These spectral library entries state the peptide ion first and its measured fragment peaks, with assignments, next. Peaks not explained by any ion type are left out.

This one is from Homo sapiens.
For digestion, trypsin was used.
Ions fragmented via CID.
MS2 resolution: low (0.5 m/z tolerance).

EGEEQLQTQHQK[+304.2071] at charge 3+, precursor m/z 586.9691
298.2 9 b(3)-H2O
358.7 24 y(6)(3+) or y(3)(2+)
422.8 8 y(4)(2+)
427.2 17 b(4)-H2O
451.4 13 y(1)
473.3 100 y(5)(2+)
537.3 86 y(6)(2+)
555.2 38 b(5)-H2O
573.2 4 b(5)
593.9 19 y(7)(2+)
657.9 27 y(8)(2+)
668.3 42 b(6)-H2O
669.3 9 b(6)-H2O 13C
716.5 4 y(3)
722.4 12 y(9)(2+)
814.4 8 b(7)
Confidence: 99%